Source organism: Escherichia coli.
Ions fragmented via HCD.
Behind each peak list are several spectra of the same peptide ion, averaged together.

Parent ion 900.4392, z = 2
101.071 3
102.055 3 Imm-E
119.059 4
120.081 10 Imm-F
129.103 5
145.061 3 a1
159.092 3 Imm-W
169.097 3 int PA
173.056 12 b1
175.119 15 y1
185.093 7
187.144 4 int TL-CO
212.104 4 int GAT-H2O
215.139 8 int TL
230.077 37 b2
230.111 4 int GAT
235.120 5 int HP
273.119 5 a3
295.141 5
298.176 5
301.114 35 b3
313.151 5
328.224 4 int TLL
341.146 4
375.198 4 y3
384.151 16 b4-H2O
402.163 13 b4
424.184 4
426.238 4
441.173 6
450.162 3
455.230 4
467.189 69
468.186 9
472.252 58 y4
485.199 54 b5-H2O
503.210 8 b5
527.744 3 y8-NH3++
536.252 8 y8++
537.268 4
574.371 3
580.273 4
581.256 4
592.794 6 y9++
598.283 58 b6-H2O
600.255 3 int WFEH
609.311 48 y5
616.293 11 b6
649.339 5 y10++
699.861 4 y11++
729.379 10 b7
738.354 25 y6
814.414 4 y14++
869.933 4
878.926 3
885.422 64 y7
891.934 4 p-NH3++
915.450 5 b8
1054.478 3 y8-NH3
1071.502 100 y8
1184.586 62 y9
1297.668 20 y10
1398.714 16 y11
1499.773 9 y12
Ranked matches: {"[+43.0058]-EGATTLLWFEHPAER": 0.99}
Modifications: carbamylation on the N-terminus; Monoisotopic mass: 1798.8638 Da; Backbone bonds with an ion: 13 of 14; Protein match: tRNA-modifying protein YgfZ (ygfZ, P0ADE8); Protein positions: 146-160; Order not fixed by the main ion series: A13-E14